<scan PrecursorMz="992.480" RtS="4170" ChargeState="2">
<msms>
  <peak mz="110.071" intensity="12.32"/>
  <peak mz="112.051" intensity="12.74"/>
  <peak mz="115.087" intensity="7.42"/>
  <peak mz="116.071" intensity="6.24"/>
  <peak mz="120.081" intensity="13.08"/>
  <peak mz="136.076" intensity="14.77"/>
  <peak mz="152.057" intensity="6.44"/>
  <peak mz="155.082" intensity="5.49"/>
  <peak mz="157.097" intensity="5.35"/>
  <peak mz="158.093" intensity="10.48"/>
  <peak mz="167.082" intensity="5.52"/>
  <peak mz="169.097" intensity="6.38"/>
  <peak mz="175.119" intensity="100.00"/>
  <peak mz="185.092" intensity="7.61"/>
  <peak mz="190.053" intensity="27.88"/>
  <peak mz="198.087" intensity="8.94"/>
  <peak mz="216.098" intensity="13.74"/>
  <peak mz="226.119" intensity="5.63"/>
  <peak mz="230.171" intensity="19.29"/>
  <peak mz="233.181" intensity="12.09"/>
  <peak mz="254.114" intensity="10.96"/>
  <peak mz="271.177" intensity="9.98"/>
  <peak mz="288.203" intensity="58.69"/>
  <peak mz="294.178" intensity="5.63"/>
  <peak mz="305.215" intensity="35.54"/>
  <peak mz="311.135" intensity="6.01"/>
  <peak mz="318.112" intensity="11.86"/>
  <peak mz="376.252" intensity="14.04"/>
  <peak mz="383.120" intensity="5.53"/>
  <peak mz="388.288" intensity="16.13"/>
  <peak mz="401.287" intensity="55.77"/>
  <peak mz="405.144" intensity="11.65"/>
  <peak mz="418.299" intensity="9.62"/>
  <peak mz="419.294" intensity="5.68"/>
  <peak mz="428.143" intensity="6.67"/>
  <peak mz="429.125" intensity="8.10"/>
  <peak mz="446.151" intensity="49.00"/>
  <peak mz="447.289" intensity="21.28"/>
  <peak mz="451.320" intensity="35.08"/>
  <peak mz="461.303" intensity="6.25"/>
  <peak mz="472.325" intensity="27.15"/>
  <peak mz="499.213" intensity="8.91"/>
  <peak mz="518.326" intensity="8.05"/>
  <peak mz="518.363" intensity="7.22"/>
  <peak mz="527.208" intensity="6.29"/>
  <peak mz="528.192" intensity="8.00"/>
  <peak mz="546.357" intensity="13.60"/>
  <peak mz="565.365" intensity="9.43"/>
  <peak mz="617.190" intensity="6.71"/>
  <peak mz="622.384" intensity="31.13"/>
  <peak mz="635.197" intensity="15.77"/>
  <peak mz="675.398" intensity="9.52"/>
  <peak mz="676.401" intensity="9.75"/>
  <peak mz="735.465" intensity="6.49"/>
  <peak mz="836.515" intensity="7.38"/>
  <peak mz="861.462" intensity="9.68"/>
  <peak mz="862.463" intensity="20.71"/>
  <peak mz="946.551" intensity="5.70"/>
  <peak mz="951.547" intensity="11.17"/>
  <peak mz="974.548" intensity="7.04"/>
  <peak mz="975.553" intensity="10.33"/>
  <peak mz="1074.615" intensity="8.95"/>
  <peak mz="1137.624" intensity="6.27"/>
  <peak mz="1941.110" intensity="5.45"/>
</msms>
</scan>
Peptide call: (ac)-M(ox)QSDDVIWDTLGNK(tmtpro)
Assignment confidence: 99%
PTMs: acetylation on the N-terminus, oxidation on M1 and a TMTpro tag on K14; Elemental formula: C79[13C]7H135N19[15N]2O30S; Calculated monoisotopic mass: 1982.9580 Da; Bond coverage: 11 of 13; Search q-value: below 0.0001; Neutral mass: 1982.945 Da
Fragment ions:
y1: 451.320
y2: 565.365
y3: 622.384
y4: 735.465
y5: 836.515
y6: 951.547
y7: 1137.624
y9++: 675.398
b1: 190.053
b2: 318.112
b3: 405.144
b5: 635.197
b2-CH4SO: 254.114
b5-H2O: 617.190
QSDD internal: 446.151
tag ion: 305.215

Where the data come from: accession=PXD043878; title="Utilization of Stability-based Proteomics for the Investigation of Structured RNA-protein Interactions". Sample origin: Homo sapiens. Recorded for this sample: strain: LNCaP; material: nuclear lysate. Enzyme used for proteolysis: trypsin. Instrument: Orbitrap Exploris 480 (fragmentation by HCD).